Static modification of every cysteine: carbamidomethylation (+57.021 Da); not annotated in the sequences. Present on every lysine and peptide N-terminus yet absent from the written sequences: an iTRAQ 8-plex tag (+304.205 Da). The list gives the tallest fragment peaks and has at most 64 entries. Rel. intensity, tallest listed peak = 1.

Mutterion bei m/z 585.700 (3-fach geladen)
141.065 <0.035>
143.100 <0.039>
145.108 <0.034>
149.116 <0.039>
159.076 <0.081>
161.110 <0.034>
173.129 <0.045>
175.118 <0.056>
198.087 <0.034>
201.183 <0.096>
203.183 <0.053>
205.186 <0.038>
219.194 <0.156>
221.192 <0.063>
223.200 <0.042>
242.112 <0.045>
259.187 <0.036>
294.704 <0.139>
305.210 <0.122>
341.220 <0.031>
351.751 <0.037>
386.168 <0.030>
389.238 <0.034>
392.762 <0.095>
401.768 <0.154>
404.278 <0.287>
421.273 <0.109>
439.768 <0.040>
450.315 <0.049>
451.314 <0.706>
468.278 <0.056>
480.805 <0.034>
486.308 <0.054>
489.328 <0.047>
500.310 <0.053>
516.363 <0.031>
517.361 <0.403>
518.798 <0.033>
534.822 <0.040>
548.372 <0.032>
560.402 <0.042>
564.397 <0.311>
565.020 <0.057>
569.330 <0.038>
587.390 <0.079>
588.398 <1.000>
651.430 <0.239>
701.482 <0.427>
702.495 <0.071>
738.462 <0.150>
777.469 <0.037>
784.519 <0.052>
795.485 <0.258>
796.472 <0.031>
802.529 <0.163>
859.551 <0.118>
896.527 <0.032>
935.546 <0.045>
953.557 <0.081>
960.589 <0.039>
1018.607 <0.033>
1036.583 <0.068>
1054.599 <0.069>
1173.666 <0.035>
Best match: VLAITGTGSSLK [almost certain]
Mods: only the fixed ones
Elemental formula: C64[13C]14H139N19[15N]2O23
Theoretical neutral mass: 1754.0763 Da
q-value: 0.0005
Protein: Phosphoribosylformylglycinamidine cyclo-ligase (PHATRDRAFT_47067, B7G2B9)
Protein's organism: Phaeodactylum tricornutum
Precursor neutral mass: 1754.078 Da
Ions assigned:
141.065 <0.035> <int TG-18>
143.100 <0.039> <?>
145.108 <0.034> <?>
149.116 <0.039> <?>
159.076 <0.081> <int TG>
161.110 <0.034> <?>
173.129 <0.045> <?>
175.118 <0.056> <?>
198.087 <0.034> <?>
201.183 <0.096> <?>
203.183 <0.053> <?>
205.186 <0.038> <?>
219.194 <0.156> <?>
221.192 <0.063> <?>
223.200 <0.042> <?>
242.112 <0.045> <?>
259.187 <0.036> <?>
294.704 <0.139> <?>
305.210 <0.122> <tag ion>
341.220 <0.031> <?>
351.751 <0.037> <?>
386.168 <0.030> <?>
389.238 <0.034> <y5-18^2>
392.762 <0.095> <?>
401.768 <0.154> <?>
404.278 <0.287> <b1>
421.273 <0.109> <?>
439.768 <0.040> <y6-18^2>
450.315 <0.049> <?>
451.314 <0.706> <y1>
468.278 <0.056> <y7-18^2>
480.805 <0.034> <?>
486.308 <0.054> <?>
489.328 <0.047> <?>
500.310 <0.053> <?>
516.363 <0.031> <?>
517.361 <0.403> <b2>
518.798 <0.033> <y8-18^2>
534.822 <0.040> <?>
548.372 <0.032> <?>
560.402 <0.042> <a3>
564.397 <0.311> <y2>
565.020 <0.057> <?>
569.330 <0.038> <?>
587.390 <0.079> <?>
588.398 <1.000> <b3>
651.430 <0.239> <y3>
701.482 <0.427> <b4>
702.495 <0.071> <?>
738.462 <0.150> <y4>
777.469 <0.037> <y5-18>
784.519 <0.052> <b5-18>
795.485 <0.258> <y5>
796.472 <0.031> <?>
802.529 <0.163> <b5>
859.551 <0.118> <b6>
896.527 <0.032> <y6>
935.546 <0.045> <y7-18>
953.557 <0.081> <y7>
960.589 <0.039> <b7>
1018.607 <0.033> <?>
1036.583 <0.068> <y8-18>
1054.599 <0.069> <y8>
1173.666 <0.035> <b10-18>

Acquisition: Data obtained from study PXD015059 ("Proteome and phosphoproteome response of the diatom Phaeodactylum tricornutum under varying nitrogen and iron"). The sample under study is from Phaeodactylum tricornutum. Sample conditions: material: cells. Digestion protease: trypsin. Source instrument: LTQ Orbitrap Velos.